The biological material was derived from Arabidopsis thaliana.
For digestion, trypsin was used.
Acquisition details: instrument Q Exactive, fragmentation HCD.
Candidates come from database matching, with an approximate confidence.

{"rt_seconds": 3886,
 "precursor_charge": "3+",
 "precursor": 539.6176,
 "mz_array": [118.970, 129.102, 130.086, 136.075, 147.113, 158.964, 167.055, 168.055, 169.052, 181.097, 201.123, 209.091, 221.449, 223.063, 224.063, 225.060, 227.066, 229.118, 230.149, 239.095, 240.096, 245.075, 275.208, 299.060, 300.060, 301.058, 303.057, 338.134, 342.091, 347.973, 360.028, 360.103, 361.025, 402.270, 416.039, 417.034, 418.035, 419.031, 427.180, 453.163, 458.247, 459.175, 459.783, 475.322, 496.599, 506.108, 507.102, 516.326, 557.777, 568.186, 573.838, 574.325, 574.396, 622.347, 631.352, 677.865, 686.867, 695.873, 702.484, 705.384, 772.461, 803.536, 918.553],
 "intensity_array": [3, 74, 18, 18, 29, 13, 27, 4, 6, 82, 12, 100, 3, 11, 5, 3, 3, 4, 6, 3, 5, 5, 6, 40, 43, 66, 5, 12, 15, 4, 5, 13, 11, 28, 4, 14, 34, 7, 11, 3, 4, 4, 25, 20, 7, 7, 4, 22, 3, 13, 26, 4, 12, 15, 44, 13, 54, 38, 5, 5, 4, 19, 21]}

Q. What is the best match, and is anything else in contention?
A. EPEDDIDTKVSLKK
Confidence: high
Other contenders: none in contention

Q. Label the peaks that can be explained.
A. 129.102 -> y1-H2O+ | 130.086 -> y1-NH3+ | 147.113 -> y1+ | 201.123 -> internal SL | 209.091 -> b2-H2O+ | 227.066 -> internal ED-H2O | 229.118 -> internal DI | 230.149 -> internal TK | 245.075 -> internal ED | 275.208 -> y2+ | 338.134 -> b3-H2O+ | 342.091 -> internal EDD-H2O | 360.103 -> internal EDD | 402.270 -> y7++ | 453.163 -> b4-H2O+ | 459.783 -> y8++ | 475.322 -> y4+ | 496.599 -> y13+++ | 516.326 -> y9++ | 568.186 -> b5-H2O+ | 573.838 -> y10++ | 574.396 -> y5+ | 622.347 -> y11-H2O++ | 631.352 -> y11++ | 686.867 -> y12-H2O++ | 695.873 -> y12++ | 702.484 -> y6+ | 803.536 -> y7+ | 918.553 -> y8+